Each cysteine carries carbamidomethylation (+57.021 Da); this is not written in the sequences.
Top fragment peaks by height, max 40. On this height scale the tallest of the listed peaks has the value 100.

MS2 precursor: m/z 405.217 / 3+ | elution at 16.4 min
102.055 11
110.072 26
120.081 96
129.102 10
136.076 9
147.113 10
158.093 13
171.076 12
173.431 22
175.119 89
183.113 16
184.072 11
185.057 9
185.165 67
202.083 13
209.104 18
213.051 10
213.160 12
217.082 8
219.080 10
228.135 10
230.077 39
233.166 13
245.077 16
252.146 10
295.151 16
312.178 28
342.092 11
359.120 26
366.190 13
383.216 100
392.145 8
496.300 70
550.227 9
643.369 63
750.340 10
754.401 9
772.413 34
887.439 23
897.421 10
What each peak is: y3 (383.216) | immonium F (120.081) | y1 (175.119) | y4 (496.300) | a2 (185.165) | y5 (643.369) | internal ND (230.077) | y6 (772.413) | y2 (312.178) | immonium H (110.072) | internal NDE (359.120) | y7 (887.439) | internal AH (209.104) | y2-NH3 (295.151) | internal DE (245.077) | internal ND-CO (202.083) | y3-NH3 (366.190) | y1-NH3 (158.093) | b2 (213.160) | immonium E (102.055) | internal LN (228.135) | y6-H2O (754.401) | internal DE-CO (217.082) | internal DEF (392.145)
Potential peptides:
#1 VLNDEFIAHR (almost certain, 99%)
Formula: C54H84N16O16
Cleavage: one end was not made by the enzyme
Order not fixed by the main ion series: V1-L2

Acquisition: Organism: Arabidopsis thaliana. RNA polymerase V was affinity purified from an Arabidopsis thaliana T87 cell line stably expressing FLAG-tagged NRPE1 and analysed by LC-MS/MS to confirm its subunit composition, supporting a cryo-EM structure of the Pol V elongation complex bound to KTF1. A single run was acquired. The sample: strain: T87 cell line; material: cultured cells; genotype: stably expressing 3xFLAG-10xHis-NRPE1 and GFP; extract: anti-FLAG affinity purified Pol V complex; medium: JPL3 medium. Peptides were generated by digestion with trypsin. Peptides were fragmented with HCD and the spectra were recorded on Q Exactive.